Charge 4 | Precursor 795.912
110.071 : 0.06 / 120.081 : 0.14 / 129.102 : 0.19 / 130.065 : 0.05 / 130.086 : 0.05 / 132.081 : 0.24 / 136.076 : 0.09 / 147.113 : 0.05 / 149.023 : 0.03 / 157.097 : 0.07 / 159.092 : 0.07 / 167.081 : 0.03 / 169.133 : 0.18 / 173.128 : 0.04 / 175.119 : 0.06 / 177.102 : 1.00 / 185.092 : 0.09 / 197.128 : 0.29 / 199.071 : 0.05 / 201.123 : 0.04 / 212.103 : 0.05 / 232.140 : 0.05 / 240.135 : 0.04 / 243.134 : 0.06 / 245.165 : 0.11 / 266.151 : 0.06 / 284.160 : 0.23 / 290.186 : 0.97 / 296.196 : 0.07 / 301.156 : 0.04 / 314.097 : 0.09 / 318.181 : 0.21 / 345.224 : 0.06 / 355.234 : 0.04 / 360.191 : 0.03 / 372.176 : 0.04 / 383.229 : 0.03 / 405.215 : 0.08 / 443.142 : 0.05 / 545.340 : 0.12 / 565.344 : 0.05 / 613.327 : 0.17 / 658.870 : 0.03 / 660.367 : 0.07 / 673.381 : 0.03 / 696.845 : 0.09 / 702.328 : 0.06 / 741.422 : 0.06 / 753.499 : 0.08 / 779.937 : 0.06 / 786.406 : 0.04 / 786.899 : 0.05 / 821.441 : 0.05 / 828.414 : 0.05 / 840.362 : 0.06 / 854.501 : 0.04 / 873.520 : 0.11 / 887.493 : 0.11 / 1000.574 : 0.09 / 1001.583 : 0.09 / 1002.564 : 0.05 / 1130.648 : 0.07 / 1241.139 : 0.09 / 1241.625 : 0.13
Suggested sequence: [Carbamidomethyl]-FLSPVVPNYDNVHPNYHKEPFLQQLK, 35%
Observed mass: 3179.619 Da
Assignments: imm(H) = 110.071 | imm(F) = 120.081 | y1-H2O = 129.102 | y1-NH3 = 130.086 | imm(Y) = 136.076 | y1 = 147.113 | int. SP-CO = 157.097 | int. SP-H2O = 167.081 | int. PV-CO = 169.133 | int. LS-CO = 173.128 | a1 = 177.102 | int. SP = 185.092 | int. PV = 197.128 | int. LS = 201.123 | int. PN = 212.103 | int. SPV-H2O = 266.151 | int. SPV = 284.160 | a2 = 290.186 | int. PVV = 296.196 | b2 = 318.181 | int. SPVV = 383.229 | b3 = 405.215 | y13²⁺ = 821.441 | y7 = 873.520 | y8 = 1002.564 | y9 = 1130.648

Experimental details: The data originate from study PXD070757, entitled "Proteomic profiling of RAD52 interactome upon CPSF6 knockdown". Taxonomy: Homo sapiens. The protease used was trypsin. Acquisition details: instrument Q Exactive, fragmentation HCD.